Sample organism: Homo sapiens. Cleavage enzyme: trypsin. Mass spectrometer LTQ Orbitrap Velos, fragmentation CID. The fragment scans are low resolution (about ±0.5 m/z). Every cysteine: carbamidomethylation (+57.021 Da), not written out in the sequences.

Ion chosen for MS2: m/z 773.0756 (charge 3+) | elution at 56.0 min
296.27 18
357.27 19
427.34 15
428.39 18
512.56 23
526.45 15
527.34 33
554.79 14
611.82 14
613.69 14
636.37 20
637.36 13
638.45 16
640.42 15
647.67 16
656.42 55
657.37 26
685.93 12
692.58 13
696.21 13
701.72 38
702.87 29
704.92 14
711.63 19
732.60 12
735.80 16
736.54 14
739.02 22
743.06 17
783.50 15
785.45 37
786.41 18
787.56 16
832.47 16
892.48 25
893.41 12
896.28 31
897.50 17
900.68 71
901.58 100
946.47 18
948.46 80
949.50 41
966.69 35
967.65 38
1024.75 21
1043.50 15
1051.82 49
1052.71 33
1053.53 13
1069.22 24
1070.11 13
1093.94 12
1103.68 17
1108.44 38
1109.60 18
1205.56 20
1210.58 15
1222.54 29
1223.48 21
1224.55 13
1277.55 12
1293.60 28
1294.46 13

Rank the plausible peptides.
LTGIK[+4.0251]HELQANCYEEVK[+4.0251]DR[+6.0201] 0.99

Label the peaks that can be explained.
y7 948.46, y14 2+ 900.68, y5 656.42, y17 2+ 1051.82, y7 13C 949.50, y8 1108.44, y17 3+ 701.72, y6 785.45, y15 2+ 966.69, y4 527.34, b15 2+ 896.28, y9 1222.54, y10 1293.60, y5 13C 657.37, b18 2+ 1069.22, y12 3+ or b9 2+ 512.56, y9 13C 1223.48, b6-H2O 636.37, y9-NH3 1205.56, y11 2+ 711.63, a4 357.27, y2 296.27, y3 428.39, y8 13C 1109.60, y6 13C 786.41, y10-H2O 2+ or y5-H2O 638.45, y13 2+ 832.47, b7 783.50, y9 2+ 611.82, y8 2+ or b14 3+ 554.79, y10 13C 1294.46

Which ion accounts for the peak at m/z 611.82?
The signal at m/z 611.82 corresponds to y9 2+, namely the last 9 residues (NCYEEVKDR), charge 2+.